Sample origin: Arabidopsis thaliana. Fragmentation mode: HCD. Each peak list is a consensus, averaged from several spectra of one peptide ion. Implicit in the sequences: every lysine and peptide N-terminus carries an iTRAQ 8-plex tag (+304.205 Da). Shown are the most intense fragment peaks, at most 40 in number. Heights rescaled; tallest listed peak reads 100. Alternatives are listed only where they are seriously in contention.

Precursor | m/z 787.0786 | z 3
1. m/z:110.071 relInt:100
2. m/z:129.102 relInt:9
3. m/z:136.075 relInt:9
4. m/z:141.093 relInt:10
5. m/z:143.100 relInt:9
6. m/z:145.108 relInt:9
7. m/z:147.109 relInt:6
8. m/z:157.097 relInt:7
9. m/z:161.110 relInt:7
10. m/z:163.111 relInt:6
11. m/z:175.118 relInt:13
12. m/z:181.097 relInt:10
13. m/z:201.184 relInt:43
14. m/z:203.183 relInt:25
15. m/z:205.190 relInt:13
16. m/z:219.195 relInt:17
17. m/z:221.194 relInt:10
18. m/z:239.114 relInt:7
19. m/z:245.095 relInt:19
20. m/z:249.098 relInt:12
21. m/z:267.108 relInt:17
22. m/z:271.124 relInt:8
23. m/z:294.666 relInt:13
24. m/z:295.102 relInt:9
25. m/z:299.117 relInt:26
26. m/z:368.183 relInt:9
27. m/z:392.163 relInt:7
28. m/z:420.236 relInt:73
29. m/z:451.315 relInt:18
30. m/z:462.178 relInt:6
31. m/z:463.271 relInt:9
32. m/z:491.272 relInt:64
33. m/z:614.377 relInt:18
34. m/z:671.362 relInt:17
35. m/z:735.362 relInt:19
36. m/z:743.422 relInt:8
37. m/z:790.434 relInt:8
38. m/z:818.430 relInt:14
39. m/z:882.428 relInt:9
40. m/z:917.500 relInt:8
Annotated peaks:
y1 451.32
y2 614.38
y3 743.42
b1 420.24
b2 491.27
b4 735.36
b5 882.43
b4-CH4SO 671.36
b5-CH4SO 818.43
b6-CH4SO 917.50
int(VG-CO) 129.10
int(VG) 157.10
int(EH-CO) 239.11
int(PM[+15.9949]) 245.10
int(EH-H2O) 249.10
int(EH) 267.11
int(PM[+15.9949]F) 392.16
imm(H) 110.07
imm(Y) 136.08
Proposed sequence: DAPM[+15.9949]FVVGVNEHEYK
Probability correct: 99%
Formula: C92[13C]14H163N25[15N]2O31S; Bonds covered: 7 of 14; Residues whose order the peaks leave open: P3-M4, V6-H12